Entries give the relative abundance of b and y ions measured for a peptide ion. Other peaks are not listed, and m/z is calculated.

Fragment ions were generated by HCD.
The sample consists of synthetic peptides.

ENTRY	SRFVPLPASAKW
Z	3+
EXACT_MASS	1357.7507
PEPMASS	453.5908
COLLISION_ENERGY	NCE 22
m/z       height    Annotation
=============================
205.097   3.5       y1
245.642   3.3       b4++
294.169   72.3      b5++
330.179   100.0     y6++
333.192   3.4       y2
350.711   10.2      b6++
391.209   0.9       b3
399.237   4.9       b7++
404.229   2.1       y3
434.756   1.3       b8++
435.248   1.4       y8++
490.277   52.7      b4
491.261   18.9      y4
562.298   14.1      y5
587.330   1.4       b5
659.351   84.4      y6
700.414   73.4      b6
772.435   1.8       y7
868.504   0.5       b8
869.488   0.5       y8
END

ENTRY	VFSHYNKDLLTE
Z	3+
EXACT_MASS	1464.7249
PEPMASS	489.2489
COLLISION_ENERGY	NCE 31
m/z       height    Annotation
=============================
148.060   97.4      y1
236.121   0.9       b4++
247.144   17.2      b2
249.108   100.0     y2
334.176   1.9       b3
362.192   4.1       y3
438.722   1.5       b7++
471.235   11.7      b4
475.276   1.2       y4
496.235   17.9      b8++
552.777   19.1      b9++
566.785   21.5      y9++
590.303   0.9       y5
609.319   2.1       b10++
610.301   24.1      y10++
634.298   11.8      b5
659.843   0.9       b11++
683.836   19.6      y11++
718.398   4.2       y6
748.341   6.0       b6
832.441   7.5       y7
876.436   4.1       b7
991.463   7.4       b8
995.504   11.5      y8
1104.547  6.4       b9
1132.563  1.3       y9
END

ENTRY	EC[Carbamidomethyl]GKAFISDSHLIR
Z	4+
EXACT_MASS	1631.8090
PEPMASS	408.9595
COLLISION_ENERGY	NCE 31
m/z       height    Annotation
=============================
175.119   20.4      y1
201.147   0.4       y3++
269.677   30.8      y4++
276.484   0.5       y7+++
288.203   21.7      y2
290.081   1.0       b2
313.193   55.2      y5++
370.706   19.1      y6++
401.287   50.0      y3
414.222   100.0     y7++
429.579   1.4       y11+++
448.586   4.6       y12+++
470.764   23.4      y8++
475.197   0.3       b4
501.929   4.5       y13+++
538.346   16.5      y4
544.298   4.9       y9++
546.234   1.0       b5
579.817   5.1       y10++
625.378   22.4      y5
693.302   1.0       b6
740.405   12.2      y6
827.437   30.5      y7
940.521   4.5       y8
1087.589  0.3       y9
END

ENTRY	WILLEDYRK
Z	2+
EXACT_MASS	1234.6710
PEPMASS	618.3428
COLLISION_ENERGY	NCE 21
m/z       height    Annotation
=============================
147.113   1.6       y1
300.171   55.7      b2
303.214   1.5       y2
413.255   28.4      b3
466.277   24.4      y3
468.761   48.1      y7++
525.303   10.4      y8++
526.339   7.7       b4
545.290   3.8       b8++
581.304   11.6      y4
655.381   3.6       b5
710.347   30.3      y5
770.408   10.6      b6
823.431   39.5      y6
936.515   100.0     y7
1049.599  4.4       y8
1089.573  3.9       b8
END

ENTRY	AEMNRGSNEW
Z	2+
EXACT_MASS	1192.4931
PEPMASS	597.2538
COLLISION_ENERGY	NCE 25
m/z       height    Annotation
=============================
201.087   29.4      b2
205.097   51.1      y1
332.127   1.9       b3
334.140   5.8       y2
430.688   3.8       b8++
446.170   0.9       b4
448.183   2.8       y3
495.209   23.6      b9++
497.214   10.2      y8++
561.735   2.3       y9++
592.236   2.3       y5
602.271   11.7      b5
659.293   4.2       b6
746.325   12.5      b7
748.337   3.7       y6
860.368   30.6      b8
862.380   17.2      y7
989.411   100.0     b9
993.421   39.5      y8
1122.463  1.7       y9
END

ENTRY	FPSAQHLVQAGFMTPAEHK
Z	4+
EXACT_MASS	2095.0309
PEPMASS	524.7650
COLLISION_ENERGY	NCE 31
m/z       height    Annotation
=============================
147.113   20.4      y1
207.111   13.2      y3++
245.128   3.3       b2
284.172   22.1      y2
291.156   23.1      y5++
341.680   3.0       y6++
391.203   7.3       b7++
407.200   8.5       y7++
413.214   4.2       y3
440.737   4.3       b8++
484.251   14.6      y4
504.767   14.3      b9++
540.285   16.2      b10++
568.796   44.0      b11++
581.304   100.0     y5
642.330   4.1       b12++
668.315   3.9       b6
682.352   22.8      y6
781.399   3.3       b7
813.392   15.0      y7
880.468   9.4       b8
960.461   2.9       y8
1136.585  15.8      b11
1283.653  3.5       b12
END

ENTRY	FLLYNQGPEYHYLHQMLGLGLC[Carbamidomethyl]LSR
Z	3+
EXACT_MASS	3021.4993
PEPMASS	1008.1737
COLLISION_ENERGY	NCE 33
m/z       height    Annotation
=============================
175.119   14.2      y1
261.160   100.0     b2
374.244   35.4      b3
692.863   9.0       y12++
705.371   21.6      y6
818.455   5.9       y7
830.937   5.5       y14++
875.477   36.4      y8
899.466   11.9      y15++
980.998   14.5      y16++
988.561   24.5      y9
1094.046  18.5      y18++
1119.601  23.3      y10
1122.556  45.3      y19++
1243.607  24.5      y21++
1247.660  23.3      y11
1325.139  8.7       y22++
1381.681  8.1       y23++
1384.719  25.6      y12
1497.803  17.3      y13
1660.866  14.8      y14
END

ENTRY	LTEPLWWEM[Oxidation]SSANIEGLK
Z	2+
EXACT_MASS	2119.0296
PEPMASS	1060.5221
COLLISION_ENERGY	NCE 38
m/z       height    Annotation
=============================
147.113   47.1      y1
215.139   40.8      b2
260.197   16.6      y2
317.218   100.0     y3
344.182   15.7      b3
441.234   32.8      b4
446.261   99.3      y4
554.318   13.9      b5
559.345   48.7      y5
673.388   54.1      y6
740.398   9.0       b6
744.425   40.3      y7
831.457   44.0      y8
918.489   57.3      y9
926.477   9.1       b7
1065.525  25.9      y10
1194.567  30.6      y11
1380.646  25.7      y12
1566.726  5.0       y13
END

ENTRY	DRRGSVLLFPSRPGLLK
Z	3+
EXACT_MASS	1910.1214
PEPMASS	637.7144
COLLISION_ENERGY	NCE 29
m/z       height    Annotation
=============================
147.113   87.5      y1
243.133   8.6       b4++
260.197   27.6      y2
336.183   17.1      b6++
392.725   38.4      b7++
434.274   35.8      y8++
449.267   63.5      b8++
507.808   18.3      y9++
522.801   100.0     b9++
692.894   21.5      b12++
867.541   95.9      y8
1014.609  23.1      y9
END